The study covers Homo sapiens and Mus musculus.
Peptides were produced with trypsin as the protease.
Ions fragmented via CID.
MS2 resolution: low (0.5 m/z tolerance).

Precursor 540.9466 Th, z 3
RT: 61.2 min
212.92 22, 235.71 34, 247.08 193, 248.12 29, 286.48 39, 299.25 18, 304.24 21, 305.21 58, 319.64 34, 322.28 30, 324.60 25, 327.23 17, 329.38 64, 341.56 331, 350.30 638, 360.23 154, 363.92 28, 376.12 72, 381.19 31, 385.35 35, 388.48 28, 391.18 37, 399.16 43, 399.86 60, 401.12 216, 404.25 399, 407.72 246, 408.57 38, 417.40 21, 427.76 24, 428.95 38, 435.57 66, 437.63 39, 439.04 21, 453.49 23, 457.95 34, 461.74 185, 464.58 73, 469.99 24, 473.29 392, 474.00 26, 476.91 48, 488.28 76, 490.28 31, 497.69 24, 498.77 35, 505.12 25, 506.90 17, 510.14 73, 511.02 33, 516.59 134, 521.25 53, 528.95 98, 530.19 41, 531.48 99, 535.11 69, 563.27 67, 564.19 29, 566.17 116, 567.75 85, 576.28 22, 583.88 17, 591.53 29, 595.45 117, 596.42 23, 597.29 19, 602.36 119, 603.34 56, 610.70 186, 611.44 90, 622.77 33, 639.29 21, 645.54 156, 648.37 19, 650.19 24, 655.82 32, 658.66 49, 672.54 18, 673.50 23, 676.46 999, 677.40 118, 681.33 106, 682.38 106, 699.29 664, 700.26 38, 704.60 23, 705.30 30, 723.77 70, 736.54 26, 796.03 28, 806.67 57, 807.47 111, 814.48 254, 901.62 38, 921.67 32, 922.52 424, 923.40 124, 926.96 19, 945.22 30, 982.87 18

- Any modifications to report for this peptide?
  Yes, the following: a TMT 6/10/11-plex tag on the N-terminus.

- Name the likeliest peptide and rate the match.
  1. (tmt)-VFSLMDPNSPER (firm)

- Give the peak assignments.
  {"676.46": "b4", "699.29": "y6", "350.30": "y6^2", "922.52": "b6", "404.25": "b5^2", "473.29": "y8^2", "814.48": "y7", "407.72": "y7^2", "401.12": "y3", "610.70": "b9^2", "461.74": "b6^2", "923.40": "b6 isotope", "602.36": "y5", "677.40": "b4 isotope", "807.47": "b5", "681.33": "y6-H2O", "567.75": "b8^2", "488.28": "y4", "563.27": "b3", "603.34": "y5 isotope", "700.26": "y6 isotope", "564.19": "b3 isotope", "304.24": "y2"}

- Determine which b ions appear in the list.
  b3, b4, b5, b6, b8 and b9.